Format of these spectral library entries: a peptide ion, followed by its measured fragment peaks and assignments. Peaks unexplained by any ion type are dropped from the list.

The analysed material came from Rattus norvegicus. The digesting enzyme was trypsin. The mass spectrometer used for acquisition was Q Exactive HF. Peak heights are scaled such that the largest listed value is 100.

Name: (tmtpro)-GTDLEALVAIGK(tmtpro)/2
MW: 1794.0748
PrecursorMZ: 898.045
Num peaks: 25
305.215 9 cleaved tag
362.236 4 b1
451.320 14 y1
463.282 3 b2
508.342 38 y2
578.310 27 b3
621.426 19 y3
691.395 10 b4
692.463 32 y4
791.531 17 y5
792.443 3 a5
820.437 30 b5
863.479 3 a6
891.474 42 b6
904.615 10 y6
975.653 10 y7
976.566 5 a7
1004.559 52 b7
1075.633 3 a8
1103.627 42 b8
1104.698 3 y8
1174.665 37 b9
1217.780 7 y9
1287.749 15 b10
1795.082 100 precursor
Match confidence: almost certain

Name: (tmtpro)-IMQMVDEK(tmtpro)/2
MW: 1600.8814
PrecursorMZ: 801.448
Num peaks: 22
260.106 3 internal-MQ
305.214 18 cleaved tag
390.304 20 a1
418.298 43 b1
451.320 16 y1
549.339 20 b2
580.362 24 y2
649.402 4 a3
677.397 28 b3
695.389 23 y3
780.443 5 a4
792.443 3 precursor-H2O++
794.458 15 y4
808.438 29 b4
907.506 19 b5
925.497 14 y5
1022.533 28 b6
1036.530 4 y6-NH3
1053.556 7 y6
1151.574 12 b7
1184.597 23 y7
1601.887 100 precursor
Match confidence: almost certain